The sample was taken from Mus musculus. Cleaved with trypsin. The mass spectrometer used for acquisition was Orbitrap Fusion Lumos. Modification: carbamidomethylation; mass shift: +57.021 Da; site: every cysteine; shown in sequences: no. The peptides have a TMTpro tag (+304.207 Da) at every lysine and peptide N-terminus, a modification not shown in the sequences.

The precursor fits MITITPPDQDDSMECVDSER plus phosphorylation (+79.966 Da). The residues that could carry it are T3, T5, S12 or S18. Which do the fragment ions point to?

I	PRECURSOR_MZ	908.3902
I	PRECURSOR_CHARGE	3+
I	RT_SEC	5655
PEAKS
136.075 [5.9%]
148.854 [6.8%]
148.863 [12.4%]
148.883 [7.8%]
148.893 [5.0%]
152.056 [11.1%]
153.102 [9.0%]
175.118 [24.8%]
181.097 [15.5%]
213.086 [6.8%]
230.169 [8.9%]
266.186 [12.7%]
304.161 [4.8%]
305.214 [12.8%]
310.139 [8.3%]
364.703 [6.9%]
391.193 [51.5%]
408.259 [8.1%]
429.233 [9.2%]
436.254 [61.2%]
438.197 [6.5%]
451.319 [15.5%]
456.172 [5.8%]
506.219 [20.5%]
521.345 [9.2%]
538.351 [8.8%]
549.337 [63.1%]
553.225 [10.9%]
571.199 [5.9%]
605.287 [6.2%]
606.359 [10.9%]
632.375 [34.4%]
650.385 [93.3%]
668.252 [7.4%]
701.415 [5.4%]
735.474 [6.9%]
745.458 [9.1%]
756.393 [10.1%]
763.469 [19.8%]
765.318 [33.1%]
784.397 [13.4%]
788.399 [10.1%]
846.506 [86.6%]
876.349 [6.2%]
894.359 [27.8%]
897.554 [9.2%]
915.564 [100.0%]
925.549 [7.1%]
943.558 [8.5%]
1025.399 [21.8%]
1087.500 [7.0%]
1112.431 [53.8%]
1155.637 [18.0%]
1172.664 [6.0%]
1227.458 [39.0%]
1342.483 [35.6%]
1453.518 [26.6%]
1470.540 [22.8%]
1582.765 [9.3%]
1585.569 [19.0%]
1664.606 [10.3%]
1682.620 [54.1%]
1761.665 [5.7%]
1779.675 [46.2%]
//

Evidence: b3 at 650.385 and b4 at 763.469. Fits T5. Does not fit T3. ion(s): y9 at 1112.431, y14 at 1682.620 and y15 at 1779.675 | fits: T5 | does not fit: S12. The ion evidence from y3 at 391.193, y9 at 1112.431 and y14 at 1682.620 matches a modified T5 and not a modification on S18. It is on T5, making the peptide MITIT[Phospho]PPDQDDSMECVDSER.

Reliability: confident, 99%
Assignments: 175.118 [y1], 304.161 [y2], 391.193 [y3], 506.219 [y4], 605.287 [y5], 765.318 [y6], 894.359 [y7], 1025.399 [y8], 1112.431 [y9], 1227.458 [y10], 1342.483 [y11], 1470.540 [y12], 1585.569 [y13], 1682.620 [y14], 1779.675 [y15], 436.254 [b1], 549.337 [b2], 650.385 [b3], 763.469 [b4], 876.349 [y7-H2O], 1453.518 [y12-NH3], 1664.606 [y14-H2O], 1761.665 [y15-H2O], 632.375 [b3-H2O], 745.458 [b4-H2O], 846.506 [b5-H3PO4], 943.558 [b6-H3PO4], 1155.637 [b8-H3PO4], 408.259 [a1], 521.345 [a2], 735.474 [a4], 213.086 [PD internal], 310.139 [PPD internal], 438.197 [PPDQ internal], 456.172 [PDQD internal], 553.225 [PPDQD internal], 571.199 [PDQDD internal], 668.252 [PPDQDD internal], 305.214 [whole tag]